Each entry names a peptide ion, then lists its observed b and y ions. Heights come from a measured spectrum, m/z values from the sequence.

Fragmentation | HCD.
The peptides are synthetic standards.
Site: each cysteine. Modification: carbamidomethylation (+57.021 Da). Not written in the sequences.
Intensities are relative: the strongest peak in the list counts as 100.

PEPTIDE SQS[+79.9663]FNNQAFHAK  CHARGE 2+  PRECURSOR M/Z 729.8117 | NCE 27
147.113; I=19 = y1
216.098; I=63 = b2
218.150; I=50 = y2
355.209; I=70 = y3
383.096; I=17 = b3
502.277; I=49 = y4
538.767; I=21 = y9^2
622.266; I=29 = y10^2
701.373; I=27 = y6
815.416; I=57 = y7
929.459; I=88 = y8
1076.527; I=100 = y9
1243.526; I=45 = y10

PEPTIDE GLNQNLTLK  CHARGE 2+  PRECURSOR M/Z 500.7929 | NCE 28
147.113; I=20 = y1
171.113; I=28 = b2
260.197; I=14 = y2
285.156; I=6 = b3
358.719; I=2 = y6^2
361.245; I=23 = y3
413.214; I=2 = b4
415.740; I=21 = y7^2
472.282; I=4 = y8^2
474.329; I=11 = y4
527.257; I=1 = b5
588.372; I=31 = y5
640.341; I=2 = b6
716.430; I=28 = y6
830.473; I=100 = y7

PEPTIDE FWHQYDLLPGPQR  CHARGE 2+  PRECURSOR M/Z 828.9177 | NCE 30
175.119; I=7 = y1
334.155; I=3 = b2
400.230; I=4 = y3
457.252; I=7 = y4
471.214; I=56 = b3
554.305; I=97 = y5
599.273; I=18 = b4
662.344; I=100 = y11^2
667.389; I=23 = y6
755.383; I=11 = y12^2
762.336; I=6 = b5
780.473; I=39 = y7
877.363; I=10 = b6
895.500; I=31 = y8
990.447; I=12 = b7
1058.563; I=80 = y9
1103.531; I=15 = b8
1186.621; I=66 = y10
1323.680; I=21 = y11

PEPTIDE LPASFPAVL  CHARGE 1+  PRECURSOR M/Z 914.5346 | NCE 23
211.144; I=3 = b2
231.170; I=3 = y2
282.181; I=3 = b3
369.213; I=6 = b4
399.260; I=96 = y4
516.282; I=99 = b5
546.329; I=20 = y5
613.334; I=6 = b6
633.361; I=8 = y6
684.372; I=25 = b7
704.398; I=2 = y7
783.440; I=100 = b8
801.451; I=13 = y8

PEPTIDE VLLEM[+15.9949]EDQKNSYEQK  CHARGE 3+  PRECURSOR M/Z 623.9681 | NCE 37
147.113; I=43 = y1
213.160; I=100 = b2
275.171; I=47 = y2
326.244; I=4 = b3
404.214; I=20 = y3
567.277; I=21 = y4
634.791; I=8 = y10^2
654.309; I=38 = y5
708.309; I=21 = y11^2
768.352; I=55 = y6
772.830; I=16 = y12^2
798.367; I=6 = b13^2
829.372; I=18 = y13^2
896.447; I=31 = y7
1024.506; I=23 = y8
1139.533; I=26 = y9
1268.575; I=17 = y10

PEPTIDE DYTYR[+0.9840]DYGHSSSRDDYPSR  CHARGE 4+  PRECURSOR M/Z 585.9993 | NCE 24
279.098; I=18 = b2
380.145; I=6 = b3
436.197; I=2 = y11^3
509.559; I=9 = y13^3
522.267; I=2 = y4
541.747; I=1 = y9^2
547.901; I=9 = y14^3
585.263; I=4 = y10^2
600.263; I=15 = y15^3
654.617; I=31 = y16^3
682.303; I=7 = y12^2
688.300; I=100 = y17^3
763.835; I=4 = y13^2
821.348; I=12 = y14^2
899.891; I=6 = y15^2

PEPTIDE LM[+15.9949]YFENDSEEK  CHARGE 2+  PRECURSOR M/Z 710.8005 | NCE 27
147.113; I=3 = y1
261.127; I=63 = b2
276.155; I=5 = y2
405.198; I=2 = y3
424.190; I=15 = b3
492.230; I=9 = y4
571.258; I=2 = b4
580.741; I=2 = y9^2
607.257; I=5 = y5
654.258; I=16 = y10^2
700.301; I=2 = b5
721.300; I=14 = y6
850.342; I=26 = y7
997.411; I=38 = y8
1160.474; I=100 = y9
1307.510; I=4 = y10

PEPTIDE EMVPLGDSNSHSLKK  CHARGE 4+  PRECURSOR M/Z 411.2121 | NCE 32
147.113; I=82 = y1
159.113; I=6 = y4^3
261.090; I=86 = b2
275.208; I=28 = y2
360.159; I=73 = b3
388.292; I=9 = y3
450.749; I=81 = y8^2
457.212; I=39 = b4
461.253; I=6 = y13^3
475.324; I=33 = y4
508.262; I=39 = y9^2
536.773; I=100 = y10^2
593.315; I=10 = y11^2
612.383; I=20 = y5
699.415; I=35 = y6
813.458; I=17 = y7
900.490; I=15 = y8